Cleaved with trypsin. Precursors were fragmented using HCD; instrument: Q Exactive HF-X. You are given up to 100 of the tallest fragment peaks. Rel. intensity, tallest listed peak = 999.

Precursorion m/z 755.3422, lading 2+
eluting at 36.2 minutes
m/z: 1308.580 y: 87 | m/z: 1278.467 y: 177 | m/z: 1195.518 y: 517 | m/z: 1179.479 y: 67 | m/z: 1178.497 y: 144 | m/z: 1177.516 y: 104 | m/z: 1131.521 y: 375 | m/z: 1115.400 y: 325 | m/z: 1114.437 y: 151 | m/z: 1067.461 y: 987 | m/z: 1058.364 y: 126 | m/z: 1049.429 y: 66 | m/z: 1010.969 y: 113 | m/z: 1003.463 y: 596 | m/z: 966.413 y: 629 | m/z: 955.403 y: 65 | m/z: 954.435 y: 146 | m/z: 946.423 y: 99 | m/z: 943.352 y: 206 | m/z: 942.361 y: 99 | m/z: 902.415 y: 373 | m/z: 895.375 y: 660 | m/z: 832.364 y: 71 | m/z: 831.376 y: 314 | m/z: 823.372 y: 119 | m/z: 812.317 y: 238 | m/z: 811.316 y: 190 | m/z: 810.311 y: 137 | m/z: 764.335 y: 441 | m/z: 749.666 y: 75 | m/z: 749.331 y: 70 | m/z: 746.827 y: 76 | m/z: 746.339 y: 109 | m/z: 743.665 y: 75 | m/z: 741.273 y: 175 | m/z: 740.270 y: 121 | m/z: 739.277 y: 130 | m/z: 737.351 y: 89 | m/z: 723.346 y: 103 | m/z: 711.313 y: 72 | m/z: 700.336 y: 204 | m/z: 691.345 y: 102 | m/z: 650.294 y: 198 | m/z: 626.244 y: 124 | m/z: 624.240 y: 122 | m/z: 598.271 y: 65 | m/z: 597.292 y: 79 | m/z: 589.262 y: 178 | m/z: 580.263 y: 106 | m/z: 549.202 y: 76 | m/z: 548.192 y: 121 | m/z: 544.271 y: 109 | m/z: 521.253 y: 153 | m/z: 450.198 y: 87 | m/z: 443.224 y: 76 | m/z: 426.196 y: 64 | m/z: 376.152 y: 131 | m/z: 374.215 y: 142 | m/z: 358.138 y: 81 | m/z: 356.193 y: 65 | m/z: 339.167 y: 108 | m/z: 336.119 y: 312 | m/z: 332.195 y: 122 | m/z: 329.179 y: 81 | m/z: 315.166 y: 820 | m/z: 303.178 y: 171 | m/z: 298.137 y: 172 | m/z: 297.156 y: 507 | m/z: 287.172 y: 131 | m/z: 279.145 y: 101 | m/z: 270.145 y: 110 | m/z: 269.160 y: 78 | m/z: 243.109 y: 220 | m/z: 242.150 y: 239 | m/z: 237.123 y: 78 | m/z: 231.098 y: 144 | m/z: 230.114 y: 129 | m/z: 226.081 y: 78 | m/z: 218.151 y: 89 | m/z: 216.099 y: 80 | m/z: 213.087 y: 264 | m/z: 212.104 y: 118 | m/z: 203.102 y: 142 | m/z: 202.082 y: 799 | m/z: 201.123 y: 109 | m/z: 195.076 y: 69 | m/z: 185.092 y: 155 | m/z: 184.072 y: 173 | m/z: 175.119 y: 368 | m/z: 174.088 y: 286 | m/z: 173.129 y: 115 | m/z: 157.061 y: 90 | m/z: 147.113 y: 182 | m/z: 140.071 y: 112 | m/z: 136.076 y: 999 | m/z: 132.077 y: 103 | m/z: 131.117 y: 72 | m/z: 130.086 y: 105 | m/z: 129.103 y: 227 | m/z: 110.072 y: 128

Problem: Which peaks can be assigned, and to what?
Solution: 173.129: internal SL-CO, 174.088: a2, 175.119: y1, 184.072: b2-H2O, 201.123: internal SL, 202.082: b2, 212.104: internal QT-H2O, 230.114: internal QT, 242.150: internal LQ, 287.172: a3, 297.156: b3-H2O, 298.137: b3-NH3, 303.178: y2, 315.166: b3, 329.179: internal SLQ, 374.215: y3, 426.196: b4-NH3, 443.224: b4, 521.253: y4, 544.271: b5, 589.262: y10-H2O++, 650.294: y5, 700.336: y6-CH4SO, 723.346: prec-CH4SO++, 746.827: prec-NH3++, 764.335: y6, 831.376: y7-CH4SO, 895.375: y7, 902.415: y8-CH4SO, 966.413: y8, 1003.463: y9-CH4SO, 1067.461: y9, 1131.521: y10-CH4SO, 1177.516: y10-H2O, 1178.497: y10-NH3, 1195.518: y10

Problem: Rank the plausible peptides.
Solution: NSLQTAMNEM[Oxidation]AQR
Chance of being right: 99%

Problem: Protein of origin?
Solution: Uncharacterized protein (Esi_0317_0026, D7FWX5), residues 170 to 182.

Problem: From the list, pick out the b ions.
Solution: b2, b3, b4 and b5.